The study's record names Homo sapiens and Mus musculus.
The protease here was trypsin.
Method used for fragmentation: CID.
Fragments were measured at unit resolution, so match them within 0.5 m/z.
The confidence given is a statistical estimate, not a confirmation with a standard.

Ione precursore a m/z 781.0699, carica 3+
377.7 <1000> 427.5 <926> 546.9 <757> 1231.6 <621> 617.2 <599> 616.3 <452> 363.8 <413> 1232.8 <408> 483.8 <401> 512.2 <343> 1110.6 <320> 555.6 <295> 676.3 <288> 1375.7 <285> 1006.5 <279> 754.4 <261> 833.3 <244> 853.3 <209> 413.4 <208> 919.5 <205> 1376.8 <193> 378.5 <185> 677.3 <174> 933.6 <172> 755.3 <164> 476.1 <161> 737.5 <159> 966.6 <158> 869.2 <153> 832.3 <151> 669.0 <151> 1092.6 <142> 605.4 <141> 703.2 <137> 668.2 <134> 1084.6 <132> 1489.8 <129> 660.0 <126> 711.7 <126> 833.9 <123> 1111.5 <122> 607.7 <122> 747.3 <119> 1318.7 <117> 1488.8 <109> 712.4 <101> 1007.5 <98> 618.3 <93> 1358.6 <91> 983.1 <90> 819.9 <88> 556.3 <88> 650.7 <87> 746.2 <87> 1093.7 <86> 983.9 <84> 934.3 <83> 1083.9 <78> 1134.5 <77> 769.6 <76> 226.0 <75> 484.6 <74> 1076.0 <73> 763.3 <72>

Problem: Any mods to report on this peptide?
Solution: Yep: a TMT 6/10/11-plex tag on the N-terminus.

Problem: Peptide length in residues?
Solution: Peptide length = 21 residues.

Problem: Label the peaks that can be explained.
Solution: 377.7 is b5++, 427.5 is b6++, 476.1 is y4, 483.8 is b7++, 512.2 is b8++, 605.4 is y5, 616.3 is y12++, 660.0 is y13++, 668.2 is b11++, 676.3 is y6, 712.4 is b12++, 737.5 is b5-NH3, 754.4 is b5, 755.3 is b5 13C, 832.3 is y8, 833.3 is b15++, 853.3 is b6, 869.2 is b16++, 919.5 is y9, 933.6 is b17++, 966.6 is b7, 983.1 is b18++, 1083.9 is b20++, 1092.6 is b9-H2O, 1093.7 is b9-H2O 13C, 1110.6 is b9, 1111.5 is b9 13C, 1134.5 is y11, 1231.6 is y12, 1318.7 is y13, 1358.6 is y14-NH3, 1375.7 is y14, 1376.8 is y14 13C, 1488.8 is y15

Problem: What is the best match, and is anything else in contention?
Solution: (+229.16)-TQTGHVLGSPQSSGVAEVSDR
Match confidence: confident

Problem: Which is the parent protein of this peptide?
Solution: E3 ubiquitin-protein ligase RNF213 (Rnf213, E9Q555, Mus musculus), residues 4499 to 4519; it is shared, with other genes numbering 1.

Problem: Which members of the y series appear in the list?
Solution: y4, y5, y6, y8, y9, y11, y12, y13, y14 and y15.